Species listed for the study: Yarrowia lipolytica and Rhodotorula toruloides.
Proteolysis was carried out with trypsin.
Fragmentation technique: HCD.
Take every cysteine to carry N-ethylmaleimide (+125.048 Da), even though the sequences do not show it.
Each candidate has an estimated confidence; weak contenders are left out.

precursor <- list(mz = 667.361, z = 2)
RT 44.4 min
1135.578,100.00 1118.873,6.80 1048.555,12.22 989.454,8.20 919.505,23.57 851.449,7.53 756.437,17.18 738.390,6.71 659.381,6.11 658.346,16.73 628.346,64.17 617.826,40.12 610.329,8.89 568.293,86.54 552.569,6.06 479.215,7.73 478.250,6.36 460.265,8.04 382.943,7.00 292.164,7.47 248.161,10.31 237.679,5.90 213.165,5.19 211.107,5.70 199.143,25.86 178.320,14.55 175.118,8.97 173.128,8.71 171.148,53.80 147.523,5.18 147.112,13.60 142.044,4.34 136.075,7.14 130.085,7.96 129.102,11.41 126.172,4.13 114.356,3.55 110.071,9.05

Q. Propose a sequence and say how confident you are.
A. VVSEYKPPWTK (confidence 99%)

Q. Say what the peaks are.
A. 129.102 y1-18, 130.085 y1-17, 136.075 imm. Y, 147.112 y1, 171.148 a2, 199.143 b2, 248.161 y2, 292.164 internal YK, 479.215 internal VSEY, 568.293 y9^2+, 610.329 y5-18, 617.826 y10^2+, 628.346 y5, 756.437 y6, 919.505 y7, 1048.555 y8, 1135.578 y9

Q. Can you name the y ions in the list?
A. y1, y2, y5, y6, y7, y8, y9 and y10.

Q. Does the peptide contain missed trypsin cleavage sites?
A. The peptide contains none.

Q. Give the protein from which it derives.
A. FGENESH: predicted gene_1.587 protein (FGENESH: predicted gene_1.587, A0A0K3CC34, Rhodotorula toruloides), residues 203 to 213; number of other genes with the same peptide: 2.

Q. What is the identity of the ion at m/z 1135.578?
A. Identity of m/z 1135.578: y9 - the last 9 residues (SEYKPPWTK), charge 1+.